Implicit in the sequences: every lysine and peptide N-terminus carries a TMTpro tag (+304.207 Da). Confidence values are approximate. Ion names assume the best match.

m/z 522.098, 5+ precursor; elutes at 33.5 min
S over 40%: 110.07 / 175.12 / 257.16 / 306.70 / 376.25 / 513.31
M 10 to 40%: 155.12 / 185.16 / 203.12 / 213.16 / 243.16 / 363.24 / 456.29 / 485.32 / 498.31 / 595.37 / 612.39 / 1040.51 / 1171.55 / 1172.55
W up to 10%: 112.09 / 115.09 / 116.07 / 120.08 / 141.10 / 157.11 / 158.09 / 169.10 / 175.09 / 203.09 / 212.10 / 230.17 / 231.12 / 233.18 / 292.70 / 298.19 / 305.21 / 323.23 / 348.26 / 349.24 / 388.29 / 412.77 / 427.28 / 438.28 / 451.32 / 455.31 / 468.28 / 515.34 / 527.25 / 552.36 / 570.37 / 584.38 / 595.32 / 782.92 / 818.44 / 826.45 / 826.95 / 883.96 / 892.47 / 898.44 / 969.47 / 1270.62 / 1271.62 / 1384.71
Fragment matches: {"y1 +R": 175.12, "y4 +ALR": 515.34, "y5 +P": 612.39, "y5^2": 306.70, "y15^2": 826.45, "b1 +A": 376.25, "b2 +H": 513.31, "b2^2": 257.16, "b4^2 +VI": 363.24, "b5^2 +V": 412.77, "y1-18": 157.11, "y1-17": 158.09, "y3-17": 427.28, "y4-17": 498.31, "y5-17": 595.37, "y5-17^2": 298.19, "a1": 348.26, "a2": 485.32, "a3": 584.38, "internal PA-28": 141.10, "internal PA": 169.10, "internal MA-28": 175.09, "internal VI-28": 185.16, "internal MA": 203.09, "internal VM-28": 203.12, "internal PN": 212.10, "internal VI": 213.16, "internal VM": 231.12, "internal PALR": 438.28, "internal PNSID": 527.25, "imm(H)": 110.07, "imm(R-17)": 112.09, "tag ion": 305.21, "y15^2 13C": 826.95}
Peptide candidates:
1. AHVIVMAATNRPNSIDPALRR [probable]
Modifications: only the fixed ones
Backbone bonds with an ion: 8 of 20
Source protein: Transitional endoplasmic reticulum ATPase (VCP, P55072)
Protein's organism: Homo sapiens
Observed mass: 2605.454 Da
Order not shown by the fragments: V3-I4, A7-D16, A18-R20

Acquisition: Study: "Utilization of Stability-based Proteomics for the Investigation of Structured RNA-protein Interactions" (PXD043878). Species of origin: Homo sapiens. Recorded for this sample: strain: LNCaP; material: nuclear lysate. Proteins were digested with trypsin. MS2 spectra: HCD, acquired on Orbitrap Exploris 480.